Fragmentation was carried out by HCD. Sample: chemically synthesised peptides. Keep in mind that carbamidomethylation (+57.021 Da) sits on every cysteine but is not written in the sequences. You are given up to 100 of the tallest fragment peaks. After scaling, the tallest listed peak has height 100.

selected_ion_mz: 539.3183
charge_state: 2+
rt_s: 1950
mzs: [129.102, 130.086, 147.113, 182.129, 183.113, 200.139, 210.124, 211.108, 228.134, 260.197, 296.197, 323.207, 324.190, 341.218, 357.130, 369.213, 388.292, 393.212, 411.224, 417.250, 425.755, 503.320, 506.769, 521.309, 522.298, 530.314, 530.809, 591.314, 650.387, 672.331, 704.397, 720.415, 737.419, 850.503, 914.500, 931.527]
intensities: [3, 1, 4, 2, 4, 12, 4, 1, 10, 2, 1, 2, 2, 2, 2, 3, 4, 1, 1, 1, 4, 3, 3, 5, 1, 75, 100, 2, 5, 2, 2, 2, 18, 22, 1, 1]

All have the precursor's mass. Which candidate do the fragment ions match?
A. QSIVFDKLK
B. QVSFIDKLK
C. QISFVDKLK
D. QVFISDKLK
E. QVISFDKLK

The answer is QVISFDKLK, option E.

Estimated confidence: 99%
Marked peaks: 147.113 -> y1, 260.197 -> y2, 388.292 -> y3, 503.320 -> y4, 650.387 -> y5, 737.419 -> y6, 369.213 -> y6^2, 850.503 -> y7, 425.755 -> y7^2, 228.134 -> b2, 341.218 -> b3, 931.527 -> b8, 129.102 -> y1-H2O, 130.086 -> y1-NH3, 210.124 -> b2-H2O, 211.108 -> b2-NH3, 323.207 -> b3-H2O, 324.190 -> b3-NH3, 411.224 -> b4-NH3, 672.331 -> b6-H2O, 914.500 -> b8-NH3, 200.139 -> a2, 530.314 -> precursor-H2O^2, 530.809 -> precursor-NH3^2